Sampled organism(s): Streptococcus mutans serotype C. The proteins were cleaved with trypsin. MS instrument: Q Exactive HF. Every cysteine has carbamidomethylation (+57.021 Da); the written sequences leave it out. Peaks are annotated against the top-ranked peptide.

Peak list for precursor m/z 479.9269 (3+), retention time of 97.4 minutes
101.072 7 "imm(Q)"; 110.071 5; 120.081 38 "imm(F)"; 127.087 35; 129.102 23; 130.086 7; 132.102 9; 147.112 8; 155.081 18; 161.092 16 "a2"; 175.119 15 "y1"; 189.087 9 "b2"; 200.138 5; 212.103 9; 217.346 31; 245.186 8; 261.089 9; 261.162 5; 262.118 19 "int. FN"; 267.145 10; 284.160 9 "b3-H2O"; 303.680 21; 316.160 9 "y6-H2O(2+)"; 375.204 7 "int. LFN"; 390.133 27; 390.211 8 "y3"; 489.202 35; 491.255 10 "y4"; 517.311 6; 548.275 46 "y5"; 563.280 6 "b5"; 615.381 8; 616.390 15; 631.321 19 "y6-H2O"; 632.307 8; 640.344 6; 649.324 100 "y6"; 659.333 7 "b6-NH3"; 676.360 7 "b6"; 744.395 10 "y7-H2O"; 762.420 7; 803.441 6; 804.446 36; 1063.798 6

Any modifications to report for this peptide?
No reportable modification.

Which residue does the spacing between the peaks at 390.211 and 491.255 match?
The gap equals 101.044 and corresponds to threonine (T), which has a residue mass of 101.048.

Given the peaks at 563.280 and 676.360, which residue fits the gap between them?
The interval measures 113.080 and matches leucine or isoleucine (L/I), residue mass 113.084.

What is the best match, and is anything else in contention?
TSLFNLLTGTSQR
ID confidence: almost certain, 99%
Not ruled out: n/a

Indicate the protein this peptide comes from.
Ferrous iron transport protein B (feoB, A0AAX1K0S7), residues 15 to 27.

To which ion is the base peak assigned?
Identity of m/z 649.324: y6 - the last 6 residues (TGTSQR), charge 1+.